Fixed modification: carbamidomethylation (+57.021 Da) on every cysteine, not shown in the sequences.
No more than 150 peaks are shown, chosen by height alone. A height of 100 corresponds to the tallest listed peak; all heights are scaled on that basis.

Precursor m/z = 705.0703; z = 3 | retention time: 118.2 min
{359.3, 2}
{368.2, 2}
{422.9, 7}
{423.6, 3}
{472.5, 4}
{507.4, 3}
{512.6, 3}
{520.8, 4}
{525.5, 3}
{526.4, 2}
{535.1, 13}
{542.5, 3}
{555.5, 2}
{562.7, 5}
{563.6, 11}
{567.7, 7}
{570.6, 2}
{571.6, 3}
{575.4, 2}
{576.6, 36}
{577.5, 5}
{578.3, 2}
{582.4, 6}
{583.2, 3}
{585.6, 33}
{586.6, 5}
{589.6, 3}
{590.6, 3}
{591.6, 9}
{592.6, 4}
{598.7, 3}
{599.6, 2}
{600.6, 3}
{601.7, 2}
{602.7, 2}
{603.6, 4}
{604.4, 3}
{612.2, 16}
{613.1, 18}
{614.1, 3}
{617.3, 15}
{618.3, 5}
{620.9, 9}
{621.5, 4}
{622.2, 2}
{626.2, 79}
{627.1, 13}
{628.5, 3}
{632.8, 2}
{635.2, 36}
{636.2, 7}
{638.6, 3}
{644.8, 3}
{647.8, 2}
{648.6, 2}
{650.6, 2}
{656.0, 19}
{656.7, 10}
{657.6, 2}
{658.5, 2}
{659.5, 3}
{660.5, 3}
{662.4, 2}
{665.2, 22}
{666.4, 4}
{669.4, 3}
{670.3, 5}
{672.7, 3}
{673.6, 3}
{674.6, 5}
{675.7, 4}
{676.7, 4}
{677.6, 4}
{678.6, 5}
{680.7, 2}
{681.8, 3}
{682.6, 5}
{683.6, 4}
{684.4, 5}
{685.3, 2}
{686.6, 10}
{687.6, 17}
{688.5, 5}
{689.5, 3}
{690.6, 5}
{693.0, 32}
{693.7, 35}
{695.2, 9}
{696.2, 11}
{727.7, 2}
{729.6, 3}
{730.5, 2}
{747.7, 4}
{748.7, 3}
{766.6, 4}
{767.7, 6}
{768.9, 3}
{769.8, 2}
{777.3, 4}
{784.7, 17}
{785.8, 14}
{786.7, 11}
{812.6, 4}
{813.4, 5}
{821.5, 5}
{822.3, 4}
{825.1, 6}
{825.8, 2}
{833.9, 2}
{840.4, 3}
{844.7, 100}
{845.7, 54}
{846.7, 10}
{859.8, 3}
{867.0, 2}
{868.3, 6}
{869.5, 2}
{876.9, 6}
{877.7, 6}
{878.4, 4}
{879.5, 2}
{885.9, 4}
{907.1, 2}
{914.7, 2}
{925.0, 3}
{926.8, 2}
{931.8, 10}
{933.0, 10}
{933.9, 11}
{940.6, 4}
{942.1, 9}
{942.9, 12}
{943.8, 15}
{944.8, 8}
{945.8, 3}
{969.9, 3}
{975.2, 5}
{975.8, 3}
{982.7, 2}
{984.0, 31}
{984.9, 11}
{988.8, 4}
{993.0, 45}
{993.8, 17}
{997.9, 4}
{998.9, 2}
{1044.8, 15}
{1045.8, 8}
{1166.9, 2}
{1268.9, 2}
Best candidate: KTLQALEFHTVPFQLLAR as its M+1 isotope
How sure: 90%
Molecular formula: C99H158N26O25
Monoisotopic mass: 2111.1891 Da
Share of listed intensity explained: 42%
Backbone bonds with an ion: 11 of 17
From protein: Galectin-3-binding protein (LGALS3BP, Q08380)
Residues: 376-393
Neutral mass: 2112.189 Da (M+1 peak)
Residues whose order the peaks leave open: L3-A5, L6-E7, Q14-L15, L16-R18
Ions assigned:
| m/z | ion |
|---|---|
| 359.3 | y3 |
| 600.6 | y5 |
| 747.7 | y6 |
| 844.7 | y7 |
| 943.8 | y8 |
| 1044.8 | y9 |
| 591.6 | y10++ |
| 665.2 | y11++ |
| 942.1 | y16++ |
| 993.0 | y17++ |
| 542.5 | b5 |
| 784.7 | b7 |
| 931.8 | b8 |
| 535.1 | b9++ |
| 585.6 | b10++ |
| 1268.9 | b11 |
| 635.2 | b11++ |
| 576.6 | b10-H2O++ |
| 626.2 | b11-H2O++ |
| 845.7 | y7 iso1 |
| 944.8 | y8 iso1 |
| 1045.8 | y9 iso1 |

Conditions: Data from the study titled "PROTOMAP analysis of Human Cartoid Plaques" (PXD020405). Sample origin: Homo sapiens. Recorded for this sample: material: carotid atherosclerotic plaque tissue; clinical group: carotid atherosclerosis; method: SDS-PAGE in-gel tryptic digest, label-free LC-MS/MS; fraction: gel band 2. Digestion of the proteins employed trypsin. Fragmentation mode: CID. MS2 resolution: low (0.5 m/z tolerance).